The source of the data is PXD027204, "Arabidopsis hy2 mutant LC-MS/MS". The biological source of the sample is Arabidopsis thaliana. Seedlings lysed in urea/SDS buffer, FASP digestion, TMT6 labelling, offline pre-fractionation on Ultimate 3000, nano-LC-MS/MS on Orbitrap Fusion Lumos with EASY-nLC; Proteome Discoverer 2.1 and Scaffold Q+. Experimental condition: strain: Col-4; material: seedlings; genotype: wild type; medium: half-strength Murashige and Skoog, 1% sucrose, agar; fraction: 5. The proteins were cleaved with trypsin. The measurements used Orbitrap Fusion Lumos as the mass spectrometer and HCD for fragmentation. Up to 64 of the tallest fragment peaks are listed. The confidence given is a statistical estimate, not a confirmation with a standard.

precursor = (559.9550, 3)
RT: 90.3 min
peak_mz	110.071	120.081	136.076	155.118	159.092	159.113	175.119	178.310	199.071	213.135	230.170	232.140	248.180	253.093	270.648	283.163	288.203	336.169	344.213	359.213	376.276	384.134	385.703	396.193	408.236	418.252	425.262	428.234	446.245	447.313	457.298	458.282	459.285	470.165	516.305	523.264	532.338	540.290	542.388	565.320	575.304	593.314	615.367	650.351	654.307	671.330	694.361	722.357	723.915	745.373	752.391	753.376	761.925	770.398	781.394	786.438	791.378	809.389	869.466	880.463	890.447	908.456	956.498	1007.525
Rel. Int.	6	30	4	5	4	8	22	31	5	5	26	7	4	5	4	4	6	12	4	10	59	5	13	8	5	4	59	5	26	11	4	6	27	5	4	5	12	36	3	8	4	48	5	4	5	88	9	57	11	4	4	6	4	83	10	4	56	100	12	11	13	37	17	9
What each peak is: 175.119 is y1, 288.203 is y2, 425.262 is y3, 213.135 is y3^2, 540.290 is y4, 270.648 is y4^2, 671.330 is y5, 336.169 is y5^2, 770.398 is y6, 385.703 is y6^2, 869.466 is y7, 956.498 is y8, 359.213 is b1, 446.245 is b2, 593.314 is b3, 722.357 is b4, 809.389 is b5, 908.456 is b6, 1007.525 is b7, 408.236 is y3-NH3, 523.264 is y4-NH3, 654.307 is y5-NH3, 752.391 is y6-H2O, 753.376 is y6-NH3, 428.234 is b2-H2O, 575.304 is b3-H2O, 791.378 is b5-H2O, 890.447 is b6-H2O, 418.252 is a2, 565.320 is a3, 694.361 is a4, 781.394 is a5, 880.463 is a6, 253.093 is int(DH), 384.134 is int(MDH), 110.071 is imm H, 120.081 is imm F, 230.170 is whole tag
Best match: [+229.1629]-ESFESVVMDHLR
Confidence: 99%
Lower-ranked matches: none
Mods: a TMT 6/10/11-plex tag on the N-terminus
Molecular formula: C70[13C]4H117N18[15N]O23S
Calculated monoisotopic mass: 1676.8395 Da
Matched intensity: 78%
Cleavages seen: 11 of 11
Neutral mass: 1676.843 Da